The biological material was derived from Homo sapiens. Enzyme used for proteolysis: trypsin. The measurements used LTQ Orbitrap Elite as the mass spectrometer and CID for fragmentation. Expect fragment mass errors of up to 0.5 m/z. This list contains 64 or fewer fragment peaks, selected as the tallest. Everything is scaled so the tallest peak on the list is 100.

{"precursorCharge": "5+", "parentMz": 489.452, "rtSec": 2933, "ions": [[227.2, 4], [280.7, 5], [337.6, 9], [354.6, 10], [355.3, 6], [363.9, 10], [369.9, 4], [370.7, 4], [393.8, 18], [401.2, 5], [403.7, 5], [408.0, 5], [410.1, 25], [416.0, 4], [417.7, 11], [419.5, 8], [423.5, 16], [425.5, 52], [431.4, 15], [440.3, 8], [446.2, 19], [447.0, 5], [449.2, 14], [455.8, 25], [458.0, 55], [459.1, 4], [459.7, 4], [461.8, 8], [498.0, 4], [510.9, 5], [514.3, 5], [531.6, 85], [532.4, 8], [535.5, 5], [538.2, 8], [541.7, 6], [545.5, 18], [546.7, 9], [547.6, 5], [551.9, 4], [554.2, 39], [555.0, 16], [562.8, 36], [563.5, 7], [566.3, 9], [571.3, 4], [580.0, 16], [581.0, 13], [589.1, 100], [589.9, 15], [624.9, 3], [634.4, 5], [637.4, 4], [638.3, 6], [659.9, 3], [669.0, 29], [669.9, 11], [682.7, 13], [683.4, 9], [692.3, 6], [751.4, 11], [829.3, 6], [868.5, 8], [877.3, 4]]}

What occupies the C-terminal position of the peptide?
The residue is lysine (K).

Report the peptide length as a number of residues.
The peptide is 21 residues long.

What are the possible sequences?
QLKEHAVEGDC[+57.0215]DFQLLKLDGK (confident)

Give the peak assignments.
589.1 [y10++], 531.6 [y9++], 458.0 [y8++], 554.2 [b10++], 669.0 [y11++], 393.8 [y7++], 580.0 [y10-H2O++ or y15+++], 423.5 [b11+++], 461.8 [b12+++], 829.3 [b14++], 634.4 [b11++]

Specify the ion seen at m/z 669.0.
m/z 669.0: y11++, the last 11 residues (CDFQLLKLDGK), charge 2+.

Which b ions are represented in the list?
b10, b11, b12 and b14.

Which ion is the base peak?
m/z 589.1 is assigned as y10++, that is, the last 10 residues (DFQLLKLDGK), charge 2+.

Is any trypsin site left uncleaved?
The peptide has 2, after K3 and K17.